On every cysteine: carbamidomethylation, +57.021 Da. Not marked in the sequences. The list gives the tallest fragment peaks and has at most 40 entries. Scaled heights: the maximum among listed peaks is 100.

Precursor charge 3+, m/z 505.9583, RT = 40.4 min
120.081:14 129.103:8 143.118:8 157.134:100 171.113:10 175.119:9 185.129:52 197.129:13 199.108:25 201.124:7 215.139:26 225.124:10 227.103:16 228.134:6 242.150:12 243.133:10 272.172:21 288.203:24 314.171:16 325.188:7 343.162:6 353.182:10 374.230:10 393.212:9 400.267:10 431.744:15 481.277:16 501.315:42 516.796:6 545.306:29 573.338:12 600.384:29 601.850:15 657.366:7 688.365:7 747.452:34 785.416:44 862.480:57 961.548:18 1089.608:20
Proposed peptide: ALELGAVDFVTKPR
Est. probability: 99%
Modifications: none
Formula: C69H114N18O20
Error: +4.9 ppm
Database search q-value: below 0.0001
Observed mass: 1514.853 Da
Stretches of unproven order: A1-L2
Peak identities:
imm(F): 120.081
int. LG-CO: 143.118
a2: 157.134
int. LG: 171.113
y1: 175.119
b2: 185.129
int. VT: 201.124
int. LE-CO: 215.139
int. LE-H2O: 225.124
int. GAV: 228.134
int. LGA: 242.150
int. LE: 243.133
y2: 272.172
b3: 314.171
int. GAVD: 343.162
y6 2+: 374.230
y3: 400.267
y7 2+: 431.744
y8 2+: 481.277
y4: 501.315
y9 2+: 516.796
y10 2+: 545.306
y5: 600.384
y11 2+: 601.850
y12-H2O 2+: 657.366
y6: 747.452
y7: 862.480
y8: 961.548
y10: 1089.608

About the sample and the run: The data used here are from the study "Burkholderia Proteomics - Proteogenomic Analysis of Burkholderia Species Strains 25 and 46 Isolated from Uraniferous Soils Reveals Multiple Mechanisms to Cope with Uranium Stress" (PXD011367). Taxon: Burkholderia sp. H5.7(2011). Recorded for this sample: strain: SRS-46; genome: SAMN08567954; material: cells; treatment: untreated (no uranium); dose: 0 µM uranium; time: 1 day; medium: 4 M medium with 0.04% yeast extract. Proteins were cut into peptides with trypsin. Mass spectrometer: Q Exactive.